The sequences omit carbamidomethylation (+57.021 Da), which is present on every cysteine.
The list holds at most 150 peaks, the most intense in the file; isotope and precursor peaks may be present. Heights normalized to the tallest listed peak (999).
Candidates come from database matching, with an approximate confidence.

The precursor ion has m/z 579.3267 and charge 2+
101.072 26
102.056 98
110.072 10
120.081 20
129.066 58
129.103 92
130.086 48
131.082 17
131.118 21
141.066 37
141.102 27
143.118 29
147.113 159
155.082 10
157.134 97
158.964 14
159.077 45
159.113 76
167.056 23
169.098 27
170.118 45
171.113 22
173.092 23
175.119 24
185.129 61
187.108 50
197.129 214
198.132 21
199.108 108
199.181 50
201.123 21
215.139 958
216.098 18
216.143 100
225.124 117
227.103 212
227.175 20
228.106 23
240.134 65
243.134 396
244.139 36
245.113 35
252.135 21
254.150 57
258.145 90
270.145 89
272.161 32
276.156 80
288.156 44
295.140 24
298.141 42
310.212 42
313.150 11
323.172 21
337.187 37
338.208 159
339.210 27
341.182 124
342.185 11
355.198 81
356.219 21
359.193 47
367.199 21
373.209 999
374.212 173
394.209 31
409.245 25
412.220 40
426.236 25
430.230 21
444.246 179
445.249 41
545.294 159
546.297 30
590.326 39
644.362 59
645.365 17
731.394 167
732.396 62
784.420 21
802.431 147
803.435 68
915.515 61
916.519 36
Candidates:
* ELLASVTAPEK, very strong, 99%
Modified residues: none | Molecular formula: C51H88N12O18 | Backbone bonds with an ion: 9 of 10 | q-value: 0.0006 | Source protein: Pigment epithelium-derived factor (Serpinf1, P97298) | Location: 123-133 | Protein's organism: Mus musculus
Assigned peaks:
* 102.056 = a1
* 129.103 = y1-H2O
* 130.086 = y1-NH3
* 131.082 = int AS-CO
* 141.066 = int AS-H2O
* 141.102 = int AP-CO
* 147.113 = y1
* 155.082 = int TA-H2O
* 157.134 = int LA-CO
* 159.077 = int AS
* 159.113 = int SV-CO
* 169.098 = int AP
* 173.092 = int TA
* 185.129 = int LA
* 187.108 = int SV
* 199.108 = int PE-CO
* 199.181 = int LL-CO
* 201.123 = int VT
* 215.139 = a2
* 216.143 = a2 13C
* 225.124 = b2-H2O
* 227.103 = int PE
* 227.175 = int LL
* 228.106 = int PE 13C
* 243.134 = b2
* 244.139 = b2 13C
* 252.135 = int TAP-H2O
* 254.150 = int LAS-H2O
* 258.145 = y2-H2O
* 270.145 = int TAP
* 272.161 = int LAS
* 276.156 = y2
* 288.156 = int SVT
* 298.141 = int APE
* 338.208 = b3-H2O
* 339.210 = b3-H2O 13C
* 355.198 = y3-H2O
* 356.219 = b3
* 359.193 = int ASVT
* 373.209 = y3
* 374.212 = y3 13C
* 409.245 = b4-H2O
* 426.236 = y4-H2O
* 444.246 = y4
* 445.249 = y4 13C
* 545.294 = y5
* 546.297 = y5 13C
* 644.362 = y6
* 645.365 = y6 13C
* 731.394 = y7
* 732.396 = y7 13C
* 784.420 = y8-H2O
* 802.431 = y8
* 803.435 = y8 13C
* 915.515 = y9
* 916.519 = y9 13C

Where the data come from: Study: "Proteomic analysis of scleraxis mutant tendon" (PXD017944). The sample was obtained from Mus musculus. Sample conditions: material: plantaris tendon; genotype: wild type; treatment: mechanical overload; time: 7 days overload; extract: 4 M guanidine-HCl soluble fraction. Enzyme: trypsin. Data were collected on Q Exactive.